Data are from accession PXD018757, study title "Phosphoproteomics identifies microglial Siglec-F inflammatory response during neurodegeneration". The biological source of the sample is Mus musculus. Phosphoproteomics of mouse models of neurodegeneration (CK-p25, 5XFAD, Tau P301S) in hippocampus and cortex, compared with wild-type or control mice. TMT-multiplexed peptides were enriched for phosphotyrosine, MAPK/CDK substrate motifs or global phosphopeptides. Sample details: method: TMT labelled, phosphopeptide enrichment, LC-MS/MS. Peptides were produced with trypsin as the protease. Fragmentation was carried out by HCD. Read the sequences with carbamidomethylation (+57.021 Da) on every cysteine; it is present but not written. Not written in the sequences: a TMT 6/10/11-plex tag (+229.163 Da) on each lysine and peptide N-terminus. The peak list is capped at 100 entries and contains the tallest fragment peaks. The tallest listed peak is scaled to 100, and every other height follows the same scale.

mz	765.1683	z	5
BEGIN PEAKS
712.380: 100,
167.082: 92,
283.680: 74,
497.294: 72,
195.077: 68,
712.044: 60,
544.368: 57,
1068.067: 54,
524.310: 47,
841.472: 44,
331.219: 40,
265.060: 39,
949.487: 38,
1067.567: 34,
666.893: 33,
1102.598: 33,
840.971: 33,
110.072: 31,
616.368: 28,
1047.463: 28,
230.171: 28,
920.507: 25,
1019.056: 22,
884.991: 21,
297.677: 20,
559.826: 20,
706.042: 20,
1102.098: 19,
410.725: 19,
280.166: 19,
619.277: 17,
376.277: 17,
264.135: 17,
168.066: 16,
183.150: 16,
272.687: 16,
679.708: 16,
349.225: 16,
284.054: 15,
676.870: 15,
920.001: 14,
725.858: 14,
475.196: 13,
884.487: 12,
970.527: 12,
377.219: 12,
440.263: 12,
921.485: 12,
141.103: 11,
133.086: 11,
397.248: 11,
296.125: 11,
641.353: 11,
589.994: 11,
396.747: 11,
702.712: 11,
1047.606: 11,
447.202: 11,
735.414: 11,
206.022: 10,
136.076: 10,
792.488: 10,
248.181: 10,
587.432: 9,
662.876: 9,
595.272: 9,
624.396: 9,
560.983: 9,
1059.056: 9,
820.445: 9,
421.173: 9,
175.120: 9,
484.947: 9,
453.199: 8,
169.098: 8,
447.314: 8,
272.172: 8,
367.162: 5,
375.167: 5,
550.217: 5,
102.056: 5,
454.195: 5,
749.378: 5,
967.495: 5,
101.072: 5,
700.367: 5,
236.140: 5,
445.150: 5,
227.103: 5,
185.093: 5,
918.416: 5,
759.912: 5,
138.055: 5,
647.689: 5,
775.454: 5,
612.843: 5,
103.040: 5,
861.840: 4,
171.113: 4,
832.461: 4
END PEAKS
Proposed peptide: TPS[Phospho]PPEEPS[Phospho]PLPS[Phospho]PTASPNHTLAPASPAPVRPR
Certainty: 0.98
Monoisotopic mass: 3820.7831 Da; Backbone bonds with an ion: 18 of 32; Observed mass: 3820.805 Da; Residues whose order the peaks leave open: P2-S3, P4-E6, P8-S13, P18-H20, P24-A25, P27-A28, P29-R31
Assignments: 102.056 is immonium E, 110.072 is immonium H, 175.120 is y1+, 230.171 is tag ion, 272.172 is y2+, 331.219 is b1+, 396.747 is y7++, 397.248 is y7++ isotope, 440.263 is y8++, 453.199 is internal PPEE, 475.196 is internal PS[Phospho]PL, 497.294 is b3-H3PO4+, 524.310 is y10++, 559.826 is y11++, 560.983 is y16+++, 589.994 is y17+++, 595.272 is b3+, 616.368 is y12++, 624.396 is y5+, 666.893 is y13++, 679.708 is y20+++, 775.454 is y7-NH3+, 792.488 is y7+, 820.445 is b6-H3PO4+, 832.461 is y16-NH3++, 840.971 is y16++, 841.472 is y16++ isotope, 884.487 is y17++, 884.991 is y17++ isotope, 918.416 is b6+, 920.001 is y18++, 920.507 is y18++ isotope, 949.487 is b7-H3PO4+, 970.527 is y19++, 1019.056 is y20++, 1047.463 is b7+, 1047.606 is y10+, 1102.098 is y22-H3PO4++, 1102.598 is y22-H3PO4++ isotope